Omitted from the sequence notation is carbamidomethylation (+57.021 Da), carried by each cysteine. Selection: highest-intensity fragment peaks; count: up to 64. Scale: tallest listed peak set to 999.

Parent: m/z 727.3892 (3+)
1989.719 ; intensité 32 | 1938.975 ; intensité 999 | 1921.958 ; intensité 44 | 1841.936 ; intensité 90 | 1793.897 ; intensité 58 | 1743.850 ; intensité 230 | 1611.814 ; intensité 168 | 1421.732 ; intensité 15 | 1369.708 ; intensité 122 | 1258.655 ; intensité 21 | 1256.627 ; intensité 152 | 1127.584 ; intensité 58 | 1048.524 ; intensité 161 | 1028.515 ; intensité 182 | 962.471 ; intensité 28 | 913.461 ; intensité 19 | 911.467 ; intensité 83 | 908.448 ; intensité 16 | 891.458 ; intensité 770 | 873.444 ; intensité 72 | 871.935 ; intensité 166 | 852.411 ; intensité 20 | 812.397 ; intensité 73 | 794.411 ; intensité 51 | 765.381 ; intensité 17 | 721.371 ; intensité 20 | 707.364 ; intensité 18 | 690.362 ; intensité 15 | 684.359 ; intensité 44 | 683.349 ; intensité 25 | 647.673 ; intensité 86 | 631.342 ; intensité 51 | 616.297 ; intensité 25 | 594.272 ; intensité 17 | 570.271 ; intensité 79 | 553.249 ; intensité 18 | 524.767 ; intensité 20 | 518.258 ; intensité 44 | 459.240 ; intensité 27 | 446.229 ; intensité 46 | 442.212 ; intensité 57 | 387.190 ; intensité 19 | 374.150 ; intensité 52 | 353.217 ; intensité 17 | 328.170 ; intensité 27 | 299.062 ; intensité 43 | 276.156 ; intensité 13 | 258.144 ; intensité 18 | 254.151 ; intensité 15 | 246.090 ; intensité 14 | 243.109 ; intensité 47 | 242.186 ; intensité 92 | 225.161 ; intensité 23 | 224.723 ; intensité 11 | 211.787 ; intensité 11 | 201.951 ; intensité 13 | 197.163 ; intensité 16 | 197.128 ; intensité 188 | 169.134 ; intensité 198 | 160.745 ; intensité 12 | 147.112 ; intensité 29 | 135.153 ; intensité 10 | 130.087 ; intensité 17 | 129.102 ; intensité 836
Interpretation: IKPVMNQIEVHPYLNQEK, 0.99
Molecular formula: C98H158N26O28S; Precursor error: -0.1 ppm; Backbone bonds with an ion: 14 of 17; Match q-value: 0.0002; Source protein: Aldose reductase-like (LOC113507907, A0A7E5X2H5); Residues: 177-194; Species: Trichoplusia ni; Observed mass: 2179.146 Da; Order not shown by the fragments: I1-K2, N6-Q7, N15-Q16
Interpreted peaks: 147.112 y1, 276.156 y2, 518.258 y4, 631.342 y5, 794.411 y6, 891.458 y7, 446.229 y7^2, 1028.515 y8, 1127.584 y9, 1256.627 y10, 1369.708 y11, 1611.814 y13, 871.935 y14^2, 1841.936 y15, 1938.975 y16, 242.186 b2, 129.102 y1-H2O, 130.087 y1-NH3, 258.144 y2-H2O, 387.190 y3-NH3, 873.444 y7-H2O, 1921.958 y16-NH3, 225.161 b2-NH3, 169.134 int(PV-CO), 197.128 int(PV), 243.109 int(NQ), 246.090 int(MN), 328.170 int(PVM), 374.150 int(MNQ), 442.212 int(PVMN), 570.271 int(PVMNQ)

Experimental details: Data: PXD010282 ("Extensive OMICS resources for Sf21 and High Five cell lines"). The study's record names Spodoptera frugiperda and Trichoplusia ni. Experimental condition: strain: High Five; material: cells; extract: tryptic peptides, high pH reversed-phase prefractionated; method: MaxQuant Andromeda peak list, HCD FTMS. enzyme=trypsin. Multiply charged fragments may be listed at their singly charged m/z, since the data were charge-deconvoluted.